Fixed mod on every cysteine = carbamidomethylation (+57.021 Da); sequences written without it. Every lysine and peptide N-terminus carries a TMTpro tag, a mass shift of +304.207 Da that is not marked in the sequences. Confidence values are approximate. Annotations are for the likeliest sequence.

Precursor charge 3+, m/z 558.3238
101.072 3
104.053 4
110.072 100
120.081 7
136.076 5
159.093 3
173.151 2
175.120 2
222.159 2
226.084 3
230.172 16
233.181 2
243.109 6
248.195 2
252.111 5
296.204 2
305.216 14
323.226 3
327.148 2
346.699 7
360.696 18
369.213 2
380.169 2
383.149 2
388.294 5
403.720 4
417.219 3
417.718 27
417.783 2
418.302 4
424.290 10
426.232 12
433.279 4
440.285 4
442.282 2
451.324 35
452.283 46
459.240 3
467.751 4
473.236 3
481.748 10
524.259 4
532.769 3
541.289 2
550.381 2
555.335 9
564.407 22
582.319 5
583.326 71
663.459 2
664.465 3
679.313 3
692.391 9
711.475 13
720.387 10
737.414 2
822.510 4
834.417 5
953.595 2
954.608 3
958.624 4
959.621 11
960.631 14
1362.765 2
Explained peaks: 451.324 is y1, 564.407 is y2, 711.475 is y3, 452.283 is b1, 583.326 is b2, 720.387 is b3, 360.696 is b3^2, 417.718 is b4^2, 481.748 is b5^2, 822.510 is y4-NH3, 473.236 is b5-NH3^2, 424.290 is a1, 555.335 is a2, 692.391 is a3, 243.109 is internal-NQ, 252.111 is internal-HN, 380.169 is internal-HNQ, 383.149 is internal-MHN, 101.072 is Imm-Q, 104.053 is Imm-M, 110.072 is Imm-H, 120.081 is Imm-F, 305.216 is tag ion
Candidates, best first: {"FMHNQFLK": "high, 99%"}
Modified residues: only the fixed ones; Formula: C66[13C]14H123N15[15N]4O17S; Theoretical neutral mass: 1671.9416 Da; Share of listed intensity explained: 72%; Bond coverage: 7 of 7; Protein's organism: Mus musculus; Precursor neutral mass: 1671.950 Da; Order taken from the database: none

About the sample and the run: Species: Mus musculus. Experimental condition: material: medial prefrontal cortex. The proteins underwent trypsin digestion. Instrument for these spectra: Orbitrap Fusion Lumos.